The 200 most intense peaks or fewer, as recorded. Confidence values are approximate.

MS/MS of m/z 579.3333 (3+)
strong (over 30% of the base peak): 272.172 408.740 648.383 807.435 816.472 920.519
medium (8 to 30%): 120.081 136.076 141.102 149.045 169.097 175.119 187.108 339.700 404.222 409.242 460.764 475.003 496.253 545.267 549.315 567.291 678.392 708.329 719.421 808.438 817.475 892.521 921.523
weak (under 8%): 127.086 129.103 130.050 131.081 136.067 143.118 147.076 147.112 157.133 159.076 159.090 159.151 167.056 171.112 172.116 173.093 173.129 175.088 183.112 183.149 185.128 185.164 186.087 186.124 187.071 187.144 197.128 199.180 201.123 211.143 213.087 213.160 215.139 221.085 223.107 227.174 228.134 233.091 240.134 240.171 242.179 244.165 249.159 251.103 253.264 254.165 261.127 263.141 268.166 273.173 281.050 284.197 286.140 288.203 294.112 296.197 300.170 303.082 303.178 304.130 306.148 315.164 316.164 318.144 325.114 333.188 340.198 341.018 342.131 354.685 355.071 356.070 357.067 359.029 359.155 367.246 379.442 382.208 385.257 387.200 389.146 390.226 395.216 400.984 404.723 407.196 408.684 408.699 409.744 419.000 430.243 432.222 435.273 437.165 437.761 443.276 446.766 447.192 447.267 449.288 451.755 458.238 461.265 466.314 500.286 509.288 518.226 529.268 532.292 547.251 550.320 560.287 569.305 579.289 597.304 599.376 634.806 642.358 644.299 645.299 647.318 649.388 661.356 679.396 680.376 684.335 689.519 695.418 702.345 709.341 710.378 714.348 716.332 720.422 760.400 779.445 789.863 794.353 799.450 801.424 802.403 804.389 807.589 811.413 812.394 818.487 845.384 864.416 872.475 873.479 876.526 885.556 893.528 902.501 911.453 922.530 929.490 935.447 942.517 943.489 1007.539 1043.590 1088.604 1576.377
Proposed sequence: PIRVPDELPAVNFLR (prob. 99%)
PTMs: none | Monoisotopic mass: 1734.9781 Da | Explained intensity: 61% | Bond coverage: 12 of 14 | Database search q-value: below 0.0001 | Precursor neutral mass: 1734.978 Da
Assignments:
ion	m/z
y(7)	816.472
b(7)	807.435
y(7)++	408.740
b(8)	920.519
y(5)	648.383
y(6)	719.421
y(7) isotope	817.475
b(7) isotope	808.438
b(6)	678.392
b(7)++	404.222
int. PA	169.097
y(4)	549.315
Imm-F	120.081
int. PA-CO	141.102
y(1)	175.119
b(8) isotope	921.523
a(8)	892.521
y(7)++ isotope	409.242
b(6)++	339.700
b(8)++	460.764
y(6) isotope	720.422
y(5) isotope	649.388
a(7)	779.445
y(3)	435.273
b(7)++ isotope	404.723
b(6) isotope	679.396
b(4)	466.314
y(4)-NH3	532.292
int. PAV	268.166
a(2)	183.149
int. AV	171.112
b(3)	367.246
a(8) isotope	893.528
y(2)	288.203
y(7)-NH3	799.450
y(4) isotope	550.320
int. PD	213.087
int. PDE	342.131
y(7)++ 2nd isotope	409.744
b(2)	211.143
b(8)-H2O	902.501
b(9)++	509.288
b(6)++ isotope	340.198
b(8)++ isotope	461.265
b(8)-H2O++	451.755
int. PAVN	382.208
int. AV-CO	143.118
b(8) 2nd isotope	922.530
b(9)-H2O++	500.286
b(7)-H2O++	395.216
int. VP	197.128
int. AV isotope	172.116
b(10)	1088.604
int. AVNF	432.222
b(4)-NH3	449.288
b(12)-H2O++	642.358

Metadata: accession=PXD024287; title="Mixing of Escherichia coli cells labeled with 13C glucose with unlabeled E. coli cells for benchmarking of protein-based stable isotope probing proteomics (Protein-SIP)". The sample under study is from Escherichia coli. Proteolysis: trypsin. Instrument = Q Exactive Plus; fragmentation = HCD.